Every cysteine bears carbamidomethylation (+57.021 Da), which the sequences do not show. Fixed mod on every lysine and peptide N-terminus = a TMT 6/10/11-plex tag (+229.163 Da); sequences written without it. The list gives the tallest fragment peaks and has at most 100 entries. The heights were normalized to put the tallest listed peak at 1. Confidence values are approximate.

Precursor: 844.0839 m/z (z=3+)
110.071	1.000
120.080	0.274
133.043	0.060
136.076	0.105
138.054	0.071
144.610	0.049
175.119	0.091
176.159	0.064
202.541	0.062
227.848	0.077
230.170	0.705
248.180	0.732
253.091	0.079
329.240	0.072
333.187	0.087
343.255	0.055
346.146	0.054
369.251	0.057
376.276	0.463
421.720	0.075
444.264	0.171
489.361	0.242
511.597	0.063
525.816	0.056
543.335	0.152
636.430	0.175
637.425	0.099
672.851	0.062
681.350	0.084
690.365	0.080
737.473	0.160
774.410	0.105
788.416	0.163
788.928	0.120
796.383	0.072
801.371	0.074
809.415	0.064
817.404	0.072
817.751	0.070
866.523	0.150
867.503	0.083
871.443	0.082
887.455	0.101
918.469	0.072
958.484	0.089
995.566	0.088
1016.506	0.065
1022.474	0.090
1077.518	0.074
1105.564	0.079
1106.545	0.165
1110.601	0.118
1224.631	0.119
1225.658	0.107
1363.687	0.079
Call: VDVM(ox)CTAFHDNEETFLK, 99%
PTMs: oxidation on M4; Elemental formula: C105[13C]8H174N24[15N]2O35S2; Precursor error: +0.5 ppm; Share of listed intensity explained: 56%; Protein: Albumin (ALB, P02768); Taxon: Homo sapiens; Neutral mass: 2529.230 Da; Cleavage: one end was not made by the enzyme; Order not fixed by the main ion series: C5-A7, D10-N11
Annotated peaks: 376.276 is y1, 489.361 is y2, 636.430 is y3, 737.473 is y4, 866.523 is y5, 995.566 is y6, 1224.631 is y8, 681.350 is y9²⁺, 329.240 is b1, 444.264 is b2, 543.335 is b3, 690.365 is b4, 1022.474 is b7, 887.455 is b6-CH4SO, 958.484 is b7-CH4SO, 1105.564 is b8-CH4SO, 253.091 is internal HD, 110.071 is immonium H, 120.080 is immonium F, 133.043 is immonium C(cam), 230.170 is intact tag

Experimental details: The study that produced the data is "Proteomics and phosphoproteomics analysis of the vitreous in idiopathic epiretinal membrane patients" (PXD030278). The specimen is from Homo sapiens. Recorded for this sample: material: vitreous humor. Cleaved with trypsin. Which instrument and fragmentation? Orbitrap Exploris 480 and HCD.